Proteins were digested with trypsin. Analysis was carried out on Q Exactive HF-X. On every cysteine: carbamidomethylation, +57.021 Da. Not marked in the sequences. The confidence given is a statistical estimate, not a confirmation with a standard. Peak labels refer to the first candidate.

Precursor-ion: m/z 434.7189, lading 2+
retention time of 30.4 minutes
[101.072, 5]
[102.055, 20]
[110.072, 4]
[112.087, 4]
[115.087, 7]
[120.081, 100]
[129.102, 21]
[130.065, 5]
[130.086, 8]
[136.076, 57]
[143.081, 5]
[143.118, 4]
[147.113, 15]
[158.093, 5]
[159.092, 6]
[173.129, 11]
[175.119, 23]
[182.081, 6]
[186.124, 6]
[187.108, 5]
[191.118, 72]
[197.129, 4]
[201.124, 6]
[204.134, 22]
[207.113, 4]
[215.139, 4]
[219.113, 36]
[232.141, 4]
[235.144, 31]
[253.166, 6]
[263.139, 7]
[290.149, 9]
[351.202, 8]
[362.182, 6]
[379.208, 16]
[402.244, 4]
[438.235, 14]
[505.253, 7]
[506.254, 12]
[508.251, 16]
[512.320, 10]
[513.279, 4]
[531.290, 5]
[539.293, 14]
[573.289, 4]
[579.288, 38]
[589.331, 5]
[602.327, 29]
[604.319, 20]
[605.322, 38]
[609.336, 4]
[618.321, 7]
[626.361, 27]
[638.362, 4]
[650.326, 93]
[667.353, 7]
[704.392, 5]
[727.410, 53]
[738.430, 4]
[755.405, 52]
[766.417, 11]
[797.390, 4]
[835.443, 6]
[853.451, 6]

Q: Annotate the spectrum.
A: 175.119: y1 +R, 232.141: y2 +G, 379.208: y3 +F, 508.251: y4 +E, 579.288: y5 +A, 650.326: y6 +A, 797.390: y7 +F, 219.113: b2 +AF, 290.149: b3 +A, 158.093: y1-NH3, 362.182: y3-NH3, 191.118: a2, 115.087: int AA-CO, 143.081: int AA, 102.055: imm(E), 112.087: imm(R-NH3), 120.081: imm(F)

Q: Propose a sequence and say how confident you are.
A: AFAAEFGR
Assignment confidence: confident, 99%
Likely interfering peptide: VGLRPDQVSFGK (3+), giving 147.113: y1, 204.134: y2, 351.202: y3, 438.235: y4, 638.362: b6, 766.417: b7